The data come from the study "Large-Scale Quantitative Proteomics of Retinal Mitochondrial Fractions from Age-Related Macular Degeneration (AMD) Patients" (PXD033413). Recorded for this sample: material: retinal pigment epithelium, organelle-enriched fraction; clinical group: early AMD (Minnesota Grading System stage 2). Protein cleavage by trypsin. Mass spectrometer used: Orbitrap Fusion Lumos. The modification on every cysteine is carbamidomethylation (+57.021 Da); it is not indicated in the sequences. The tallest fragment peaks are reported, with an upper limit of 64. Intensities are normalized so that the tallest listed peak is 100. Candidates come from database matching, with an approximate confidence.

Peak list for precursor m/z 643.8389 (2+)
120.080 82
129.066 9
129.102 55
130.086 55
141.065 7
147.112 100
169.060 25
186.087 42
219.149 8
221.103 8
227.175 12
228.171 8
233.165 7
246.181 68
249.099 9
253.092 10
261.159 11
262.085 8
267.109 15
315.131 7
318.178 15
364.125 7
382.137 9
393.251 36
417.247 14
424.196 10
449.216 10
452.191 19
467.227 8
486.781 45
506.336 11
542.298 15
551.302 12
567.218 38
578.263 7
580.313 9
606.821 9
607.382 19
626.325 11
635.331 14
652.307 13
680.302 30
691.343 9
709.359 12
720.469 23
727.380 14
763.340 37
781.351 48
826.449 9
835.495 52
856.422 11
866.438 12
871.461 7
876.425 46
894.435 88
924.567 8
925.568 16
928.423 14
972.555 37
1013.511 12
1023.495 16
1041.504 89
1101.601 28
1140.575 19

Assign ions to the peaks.
147.112 [y1 +K] | 246.181 [y2 +V] | 393.251 [y3 +F] | 506.336 [y4 +L] | 607.382 [y5 +T] | 720.469 [y6 +I] | 835.495 [y7 +D] | 972.555 [y8 +H] | 486.781 [y8^2] | 1101.601 [y9 +E] | 551.302 [y9^2] | 186.087 [b2 +GQ] | 315.131 [b3 +E] | 452.191 [b4 +H] | 567.218 [b5 +D] | 680.302 [b6 +I] | 781.351 [b7 +T] | 894.435 [b8 +L] | 1041.504 [b9 +F] | 1140.575 [b10 +V] | 129.102 [y1-H2O] | 130.086 [y1-NH3] | 228.171 [y2-H2O] | 542.298 [y9-H2O^2] | 606.821 [y10-NH3^2] | 169.060 [b2-NH3] | 763.340 [b7-H2O] | 876.425 [b8-H2O] | 1023.495 [b9-H2O] | 424.196 [a4] | 652.307 [a6] | 866.438 [a8] | 1013.511 [a9] | 635.331 [prec-NH3^2] | 233.165 [internal-LF-CO] | 249.099 [internal-EH-H2O] | 253.092 [internal-HD] | 261.159 [internal-LF] | 267.109 [internal-EH] | 364.125 [internal-EHD-H2O] | 382.137 [internal-EHD] | 467.227 [internal-HDIT] | 120.080 [imm F]

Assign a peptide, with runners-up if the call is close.
GQEHDITLFVK, 0.99

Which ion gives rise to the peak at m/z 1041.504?
The signal at m/z 1041.504 is annotated b9: the first 9 residues (GQEHDITLF), charge 1+.

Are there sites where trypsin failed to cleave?
None were missed.

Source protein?
Chloride intracellular channel protein 6 (CLIC6, Q96NY7), residues 448 to 458.

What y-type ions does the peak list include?
y1, y2, y3, y4, y5, y6, y7, y8 and y9.